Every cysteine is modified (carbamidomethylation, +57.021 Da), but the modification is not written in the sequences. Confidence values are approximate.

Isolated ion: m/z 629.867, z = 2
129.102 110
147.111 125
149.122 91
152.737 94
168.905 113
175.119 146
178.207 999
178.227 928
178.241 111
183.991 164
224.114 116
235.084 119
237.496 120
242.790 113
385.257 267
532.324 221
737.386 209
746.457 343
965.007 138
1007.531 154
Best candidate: AAQK(gg)TLFPLR
How sure: 90%
Calculated monoisotopic mass: 1257.7194 Da
Bond coverage: 4 of 9
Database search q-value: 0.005
Protein match: Menin (MEN1, O00255)
Observed mass: 1257.719 Da
Peaks accounted for:
| m/z | ion |
|---|---|
| 175.12 | y1 |
| 385.26 | y3 |
| 532.32 | y4 |
| 746.46 | y6 |

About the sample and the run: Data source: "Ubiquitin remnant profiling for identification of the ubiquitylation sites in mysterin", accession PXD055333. The sample is from Homo sapiens. Conditions of this sample: strain: HEK293T; material: cells; genotype: mysterin RZ finger mutant (H4509A) overexpression; extract: K-ε-GG ubiquitin remnant peptide enrichment. Proteolytic enzyme: trypsin. The instrument in this experiment was Orbitrap Fusion Lumos; ions were fragmented by HCD.